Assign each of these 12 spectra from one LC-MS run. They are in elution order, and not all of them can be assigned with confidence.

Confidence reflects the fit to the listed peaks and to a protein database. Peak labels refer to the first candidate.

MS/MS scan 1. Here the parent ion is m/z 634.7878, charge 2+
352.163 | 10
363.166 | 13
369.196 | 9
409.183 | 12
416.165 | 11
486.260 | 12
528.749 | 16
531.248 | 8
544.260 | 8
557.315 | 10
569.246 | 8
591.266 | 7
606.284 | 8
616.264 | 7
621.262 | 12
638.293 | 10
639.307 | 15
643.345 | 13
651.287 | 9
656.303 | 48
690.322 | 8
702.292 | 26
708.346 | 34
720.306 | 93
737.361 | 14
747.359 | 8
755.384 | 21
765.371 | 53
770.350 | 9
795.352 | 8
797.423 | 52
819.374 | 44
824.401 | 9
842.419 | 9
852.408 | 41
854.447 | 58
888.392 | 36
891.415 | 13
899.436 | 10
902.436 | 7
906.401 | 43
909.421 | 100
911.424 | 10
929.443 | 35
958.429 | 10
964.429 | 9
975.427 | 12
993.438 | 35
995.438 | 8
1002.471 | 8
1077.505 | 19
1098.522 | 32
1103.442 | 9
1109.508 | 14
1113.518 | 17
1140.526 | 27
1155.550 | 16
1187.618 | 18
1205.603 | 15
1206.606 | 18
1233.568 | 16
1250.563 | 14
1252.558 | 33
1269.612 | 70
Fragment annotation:
b4: 363.166
b6-18: 531.248
y13^2: 606.284
y7: 651.287
y8-18: 702.292
y8: 720.306
y9: 819.374
y10-18: 888.392
y10: 906.401
y11-64: 929.443
y11-18: 975.427
y11: 993.438
Best match: GAFSSVS(-h2o)M(ox)SGGAGR, probability 85%
Bond coverage: 6 of 13

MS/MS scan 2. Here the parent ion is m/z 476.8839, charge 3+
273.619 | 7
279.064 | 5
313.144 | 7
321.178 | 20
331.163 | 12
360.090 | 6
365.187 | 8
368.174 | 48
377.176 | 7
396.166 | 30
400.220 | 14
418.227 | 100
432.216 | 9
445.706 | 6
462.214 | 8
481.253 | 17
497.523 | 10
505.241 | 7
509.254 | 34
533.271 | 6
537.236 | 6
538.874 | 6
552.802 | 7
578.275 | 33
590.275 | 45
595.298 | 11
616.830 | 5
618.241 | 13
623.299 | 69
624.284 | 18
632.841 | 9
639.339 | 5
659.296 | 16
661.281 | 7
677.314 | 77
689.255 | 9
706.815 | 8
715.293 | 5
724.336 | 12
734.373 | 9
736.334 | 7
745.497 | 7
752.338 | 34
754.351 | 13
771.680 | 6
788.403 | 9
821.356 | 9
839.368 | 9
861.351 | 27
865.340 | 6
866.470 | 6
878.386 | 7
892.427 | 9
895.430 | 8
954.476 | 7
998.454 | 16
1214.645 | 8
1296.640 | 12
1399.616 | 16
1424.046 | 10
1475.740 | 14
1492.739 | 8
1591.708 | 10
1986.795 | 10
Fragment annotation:
y3: 321.178
a3: 368.174
b3: 396.166
y4-18: 400.220
y4: 418.227
a4: 481.253
b4: 509.254
y6: 590.275
a5: 595.298
b5: 623.299
y12^2: 659.296
y7: 677.314
b6: 752.338
b7-18: 821.356
b7: 839.368
b8-18: 878.386
Best match: (pyro)-EFHLNESGDPSSK, probability 40%

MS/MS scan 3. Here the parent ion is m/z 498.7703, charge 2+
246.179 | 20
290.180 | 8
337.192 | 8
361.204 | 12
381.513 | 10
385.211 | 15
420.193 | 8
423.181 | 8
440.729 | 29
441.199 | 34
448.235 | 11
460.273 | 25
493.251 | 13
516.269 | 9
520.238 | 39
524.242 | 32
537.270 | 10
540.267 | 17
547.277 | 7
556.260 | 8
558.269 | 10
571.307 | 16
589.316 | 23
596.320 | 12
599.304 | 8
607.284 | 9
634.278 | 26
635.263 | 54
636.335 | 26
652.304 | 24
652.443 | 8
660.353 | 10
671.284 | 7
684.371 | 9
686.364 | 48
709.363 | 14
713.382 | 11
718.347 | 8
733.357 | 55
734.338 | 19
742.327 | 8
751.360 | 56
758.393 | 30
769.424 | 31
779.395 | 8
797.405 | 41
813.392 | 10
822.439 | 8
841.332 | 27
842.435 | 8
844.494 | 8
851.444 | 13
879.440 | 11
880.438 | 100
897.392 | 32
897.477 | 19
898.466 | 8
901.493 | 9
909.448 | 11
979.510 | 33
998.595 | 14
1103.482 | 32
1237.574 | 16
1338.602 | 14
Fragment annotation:
y2: 246.179
y3: 361.204
y7^2: 385.211
y8-17^2: 440.729
internal-PEVD: 441.199
y4: 460.273
b5-17: 520.238
b5: 537.270
internal-PEVDV: 540.267
y5-18: 571.307
y5: 589.316
b6: 636.335
y6: 686.364
b7-18: 733.357
b7-17: 734.338
b7: 751.360
y7: 769.424
y8-18: 879.440
y8-17: 880.438
y8: 897.477
Best match: VQT(-h2o)PEVDVK, probability 90%
Bond coverage: 7 of 8

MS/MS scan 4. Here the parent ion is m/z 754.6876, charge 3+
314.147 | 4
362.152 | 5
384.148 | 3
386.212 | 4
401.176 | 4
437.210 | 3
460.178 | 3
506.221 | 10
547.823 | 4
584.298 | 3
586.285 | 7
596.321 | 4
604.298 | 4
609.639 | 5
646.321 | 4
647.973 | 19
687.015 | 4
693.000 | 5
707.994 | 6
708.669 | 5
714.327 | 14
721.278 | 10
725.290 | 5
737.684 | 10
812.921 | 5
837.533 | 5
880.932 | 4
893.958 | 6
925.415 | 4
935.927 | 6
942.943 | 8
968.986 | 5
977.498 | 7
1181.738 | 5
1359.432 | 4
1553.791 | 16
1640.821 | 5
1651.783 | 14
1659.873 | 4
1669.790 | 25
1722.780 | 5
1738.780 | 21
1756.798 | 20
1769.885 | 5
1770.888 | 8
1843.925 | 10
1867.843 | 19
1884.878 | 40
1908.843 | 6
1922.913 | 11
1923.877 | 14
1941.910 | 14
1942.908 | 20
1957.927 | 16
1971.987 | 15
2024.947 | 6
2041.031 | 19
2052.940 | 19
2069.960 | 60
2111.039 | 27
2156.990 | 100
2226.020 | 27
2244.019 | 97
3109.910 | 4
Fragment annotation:
internal-QGQ: 314.147
b3: 386.212
internal-SQGQ: 401.176
y5: 506.221
b9^2: 547.823
b7: 837.533
b16-98^2: 893.958
b16^2: 942.943
b14-18: 1651.783
b14: 1669.790
b15: 1756.798
b17-98: 1843.925
b16-17: 1867.843
b16: 1884.878
b17-18: 1923.877
b17: 1941.910
b17+i: 1942.908
b18-98: 1971.987
b18-17: 2052.940
b18: 2069.960
b19: 2156.990
Best match: QTRPILKEQSSS(ph)SFSQGQSS, probability 15%; or QTRPILKEQSSSS(ph)FSQGQSS, probability 15%; or QTRPILKEQSSSSFS(ph)QGQSS, probability 10%; or QTRPILKEQSS(ph)SSFSQGQSS, probability 10%

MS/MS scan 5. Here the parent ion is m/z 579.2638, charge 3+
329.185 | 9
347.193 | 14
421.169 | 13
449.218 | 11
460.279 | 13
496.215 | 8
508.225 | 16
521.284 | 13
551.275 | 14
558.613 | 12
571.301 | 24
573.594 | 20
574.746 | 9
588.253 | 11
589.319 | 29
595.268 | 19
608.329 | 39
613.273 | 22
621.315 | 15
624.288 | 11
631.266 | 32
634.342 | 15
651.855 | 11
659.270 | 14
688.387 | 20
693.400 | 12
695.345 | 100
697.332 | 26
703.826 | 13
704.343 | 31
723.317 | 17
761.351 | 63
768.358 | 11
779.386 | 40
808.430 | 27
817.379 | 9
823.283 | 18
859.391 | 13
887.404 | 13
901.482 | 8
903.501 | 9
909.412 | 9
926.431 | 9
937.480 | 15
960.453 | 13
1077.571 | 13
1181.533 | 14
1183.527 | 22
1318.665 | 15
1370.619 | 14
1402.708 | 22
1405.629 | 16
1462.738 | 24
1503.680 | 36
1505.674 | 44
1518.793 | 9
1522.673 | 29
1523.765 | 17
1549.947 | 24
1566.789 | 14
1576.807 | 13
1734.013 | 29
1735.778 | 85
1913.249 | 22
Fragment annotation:
y3-18: 329.185
y3: 347.193
y4: 460.279
y5-18: 571.301
prec-17^3: 573.594
y5: 589.319
y6: 688.387
y13^2: 761.351
y9: 1077.571
y13-18: 1503.680
prec: 1735.778
Best match: DVDAAYM(ox)NKVELEAK plus an aluminium ion in place of three protons (+23.958 Da), site not determined, probability 40%

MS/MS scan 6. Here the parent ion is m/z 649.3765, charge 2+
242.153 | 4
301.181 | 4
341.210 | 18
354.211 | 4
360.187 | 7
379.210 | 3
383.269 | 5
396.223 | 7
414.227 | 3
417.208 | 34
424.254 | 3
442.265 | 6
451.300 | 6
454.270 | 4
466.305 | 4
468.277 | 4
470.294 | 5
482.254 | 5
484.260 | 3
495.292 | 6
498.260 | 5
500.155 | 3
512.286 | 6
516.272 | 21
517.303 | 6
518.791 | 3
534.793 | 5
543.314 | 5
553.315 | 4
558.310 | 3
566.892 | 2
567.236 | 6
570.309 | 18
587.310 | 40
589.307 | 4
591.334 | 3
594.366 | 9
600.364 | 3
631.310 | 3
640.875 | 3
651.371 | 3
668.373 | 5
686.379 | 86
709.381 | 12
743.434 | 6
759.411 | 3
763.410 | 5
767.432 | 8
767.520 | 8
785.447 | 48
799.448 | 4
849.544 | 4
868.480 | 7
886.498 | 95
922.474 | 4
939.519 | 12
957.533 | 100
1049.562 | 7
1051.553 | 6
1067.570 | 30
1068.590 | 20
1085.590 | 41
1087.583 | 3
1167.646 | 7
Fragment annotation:
y4: 360.187
y5: 417.208
b5-18: 495.292
y6-18: 498.260
y6: 516.272
y7: 587.310
y13-17^2: 591.334
y8-18: 668.373
y8: 686.379
y9-18: 767.432
y9: 785.447
y10-18: 868.480
y10: 886.498
y11-18: 939.519
y11: 957.533
y12-18: 1067.570
y12: 1085.590
Best match: VLQATVVAVGS(-h2o)GSK, probability 45%; or VLQATVVAVGSGS(-h2o)K, probability 45%

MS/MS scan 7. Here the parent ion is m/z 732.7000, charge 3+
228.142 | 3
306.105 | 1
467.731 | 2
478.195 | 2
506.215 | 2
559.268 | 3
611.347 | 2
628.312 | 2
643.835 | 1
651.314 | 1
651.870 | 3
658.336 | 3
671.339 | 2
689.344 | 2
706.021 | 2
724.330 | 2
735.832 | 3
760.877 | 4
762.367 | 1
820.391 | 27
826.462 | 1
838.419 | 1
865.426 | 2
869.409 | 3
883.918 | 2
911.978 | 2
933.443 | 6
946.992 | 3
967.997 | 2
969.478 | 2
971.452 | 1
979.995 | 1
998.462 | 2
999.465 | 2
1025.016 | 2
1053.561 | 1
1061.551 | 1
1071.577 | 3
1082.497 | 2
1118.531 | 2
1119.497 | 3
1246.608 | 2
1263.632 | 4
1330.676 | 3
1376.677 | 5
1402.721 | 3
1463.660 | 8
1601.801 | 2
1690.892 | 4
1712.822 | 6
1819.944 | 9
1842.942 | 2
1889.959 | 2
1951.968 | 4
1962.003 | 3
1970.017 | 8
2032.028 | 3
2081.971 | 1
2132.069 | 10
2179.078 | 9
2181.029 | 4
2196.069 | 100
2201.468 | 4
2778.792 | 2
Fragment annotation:
y9-18^2: 559.268
y7: 820.391
b9: 933.443
y18^2: 1025.016
y9-17: 1118.531
y10-17: 1246.608
y10: 1263.632
b12: 1376.677
y14: 1690.892
y15: 1819.944
y17: 1962.003
y18-17: 2032.028
prec: 2196.069
Best match: M(ox)SAAEAVKEKW(ox)LPYEAGQR, probability 40%

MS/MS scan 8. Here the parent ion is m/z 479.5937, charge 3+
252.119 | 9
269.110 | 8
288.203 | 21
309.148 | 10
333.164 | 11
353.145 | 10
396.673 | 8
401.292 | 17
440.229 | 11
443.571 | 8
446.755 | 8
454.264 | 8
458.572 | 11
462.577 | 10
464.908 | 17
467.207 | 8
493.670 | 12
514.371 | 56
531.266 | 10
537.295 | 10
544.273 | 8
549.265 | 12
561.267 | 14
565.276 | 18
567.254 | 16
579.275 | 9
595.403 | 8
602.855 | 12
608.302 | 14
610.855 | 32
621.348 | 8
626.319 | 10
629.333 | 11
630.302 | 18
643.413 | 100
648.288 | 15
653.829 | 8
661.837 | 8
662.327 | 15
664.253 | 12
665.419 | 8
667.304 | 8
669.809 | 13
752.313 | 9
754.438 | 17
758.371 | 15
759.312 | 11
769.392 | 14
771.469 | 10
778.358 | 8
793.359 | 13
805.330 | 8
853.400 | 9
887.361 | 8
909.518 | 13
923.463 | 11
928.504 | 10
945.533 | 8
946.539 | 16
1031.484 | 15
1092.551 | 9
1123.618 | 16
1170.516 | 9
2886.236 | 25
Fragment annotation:
y2: 288.203
y3: 401.292
y4: 514.371
b5-18: 561.267
b5: 579.275
y10^2: 610.855
y5: 643.413
b6-18: 648.288
y6-17: 754.438
y6: 771.469
y8-17: 928.504
y8: 945.533
Best match: TDKFSSQELILR, probability 99%
Bond coverage: 8 of 11

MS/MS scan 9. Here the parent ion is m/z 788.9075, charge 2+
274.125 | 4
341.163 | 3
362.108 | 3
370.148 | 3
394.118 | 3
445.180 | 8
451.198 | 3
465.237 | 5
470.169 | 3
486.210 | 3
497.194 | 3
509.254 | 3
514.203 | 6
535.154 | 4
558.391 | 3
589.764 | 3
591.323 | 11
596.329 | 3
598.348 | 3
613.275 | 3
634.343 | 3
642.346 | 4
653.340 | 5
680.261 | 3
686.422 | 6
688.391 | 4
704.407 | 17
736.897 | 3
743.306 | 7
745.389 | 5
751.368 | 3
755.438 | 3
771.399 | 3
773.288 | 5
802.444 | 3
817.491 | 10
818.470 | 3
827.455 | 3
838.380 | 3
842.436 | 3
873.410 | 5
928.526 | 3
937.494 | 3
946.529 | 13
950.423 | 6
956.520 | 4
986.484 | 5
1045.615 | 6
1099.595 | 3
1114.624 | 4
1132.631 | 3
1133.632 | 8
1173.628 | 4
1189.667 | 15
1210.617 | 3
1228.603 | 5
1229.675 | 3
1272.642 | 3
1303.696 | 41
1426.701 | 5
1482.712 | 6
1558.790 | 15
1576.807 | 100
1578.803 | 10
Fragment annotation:
b3-18: 370.148
b4: 445.180
b5-18: 514.203
y4: 591.323
b6-18: 613.275
y5: 704.407
b7-17: 743.306
y12^2: 745.389
y6: 817.491
b8: 873.410
y7-18: 928.526
y7: 946.529
b9: 986.484
y8: 1045.615
y9-18: 1114.624
y9: 1132.631
y10: 1189.667
b11-18: 1210.617
y11: 1303.696
prec: 1576.807
Best match: SWNGSVEILKNW(ox)K, probability 70%

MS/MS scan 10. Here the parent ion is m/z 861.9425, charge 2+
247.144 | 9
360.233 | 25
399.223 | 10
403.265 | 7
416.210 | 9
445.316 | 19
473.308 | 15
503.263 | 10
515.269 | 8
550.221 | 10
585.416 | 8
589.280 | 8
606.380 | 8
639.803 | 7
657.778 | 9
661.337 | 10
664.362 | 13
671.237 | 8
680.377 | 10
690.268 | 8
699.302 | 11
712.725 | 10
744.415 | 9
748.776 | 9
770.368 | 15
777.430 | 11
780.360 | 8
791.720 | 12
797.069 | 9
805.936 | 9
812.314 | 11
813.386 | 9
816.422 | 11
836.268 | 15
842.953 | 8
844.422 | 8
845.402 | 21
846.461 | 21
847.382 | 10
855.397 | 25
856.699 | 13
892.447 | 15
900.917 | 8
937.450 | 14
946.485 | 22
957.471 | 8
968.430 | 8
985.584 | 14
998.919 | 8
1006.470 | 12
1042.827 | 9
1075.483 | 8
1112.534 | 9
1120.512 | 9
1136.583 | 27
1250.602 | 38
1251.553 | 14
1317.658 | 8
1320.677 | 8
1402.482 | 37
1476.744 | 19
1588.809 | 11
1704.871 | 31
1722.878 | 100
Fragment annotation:
b2: 247.144
b3: 360.233
a4: 445.316
b4: 473.308
y4: 503.263
y7-18: 770.368
b6: 777.430
y8: 845.402
b12-17: 1317.658
y13: 1476.744
prec: 1722.878
Best match: FVLINW(kyn)TGEGVNDVR, probability 40%

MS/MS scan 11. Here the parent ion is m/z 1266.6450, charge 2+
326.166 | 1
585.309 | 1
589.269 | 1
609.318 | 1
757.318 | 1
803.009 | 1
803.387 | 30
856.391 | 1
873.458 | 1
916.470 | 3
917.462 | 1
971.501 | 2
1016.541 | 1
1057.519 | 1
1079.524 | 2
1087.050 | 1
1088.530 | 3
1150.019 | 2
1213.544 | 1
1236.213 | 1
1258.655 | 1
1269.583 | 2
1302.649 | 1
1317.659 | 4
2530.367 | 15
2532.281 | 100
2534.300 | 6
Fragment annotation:
y7: 803.387
b8: 873.458
y8: 916.470
b12: 1302.649
y12: 1317.659
prec: 2532.281
Best match: FVLPVESTQDVSSQVIPESSEVR, probability 90%
Bond coverage: 5 of 22

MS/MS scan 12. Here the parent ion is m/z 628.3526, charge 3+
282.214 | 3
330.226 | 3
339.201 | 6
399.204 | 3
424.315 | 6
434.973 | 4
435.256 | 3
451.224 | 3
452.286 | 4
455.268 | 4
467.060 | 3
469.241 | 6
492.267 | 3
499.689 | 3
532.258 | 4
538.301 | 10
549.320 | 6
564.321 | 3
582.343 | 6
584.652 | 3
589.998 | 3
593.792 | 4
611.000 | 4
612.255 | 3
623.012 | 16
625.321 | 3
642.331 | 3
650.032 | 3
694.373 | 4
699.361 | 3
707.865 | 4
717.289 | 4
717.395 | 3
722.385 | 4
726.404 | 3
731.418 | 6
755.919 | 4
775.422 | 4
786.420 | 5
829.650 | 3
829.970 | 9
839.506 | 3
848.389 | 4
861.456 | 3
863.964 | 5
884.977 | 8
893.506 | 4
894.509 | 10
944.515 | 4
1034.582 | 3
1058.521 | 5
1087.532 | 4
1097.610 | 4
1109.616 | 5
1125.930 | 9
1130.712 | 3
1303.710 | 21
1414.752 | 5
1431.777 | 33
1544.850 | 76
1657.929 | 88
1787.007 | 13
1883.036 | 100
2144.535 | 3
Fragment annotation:
b3: 339.201
b4-17: 435.256
b4: 452.286
y9^2: 538.301
y4: 549.320
y12-17^2: 707.865
y15-17^2: 884.977
y15^2: 893.506
y8-17: 944.515
y11: 1303.710
y12-17: 1414.752
y12: 1431.777
y13: 1544.850
y14: 1657.929
prec: 1883.036
Best match: PQLLQN(deam)INGIIEAFRR, probability 65%; or PQLLQNIN(deam)GIIEAFRR, probability 20%

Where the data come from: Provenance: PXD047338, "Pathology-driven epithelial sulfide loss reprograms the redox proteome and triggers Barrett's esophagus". Sampled organism(s): Homo sapiens. The study examines protein persulfidation and total proteome changes in esophageal epithelium across healthy squamous, reflux-exposed (GERD) and metaplastic (Barrett's esophagus) tissue from patients. Experimental models altering hydrogen sulfide levels are also used. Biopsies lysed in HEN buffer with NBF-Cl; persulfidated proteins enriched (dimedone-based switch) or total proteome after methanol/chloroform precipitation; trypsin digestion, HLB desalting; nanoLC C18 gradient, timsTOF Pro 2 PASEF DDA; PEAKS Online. The sample: material: esophageal biopsy. Protease: trypsin. Instrument for these spectra: timsTOF Pro 2.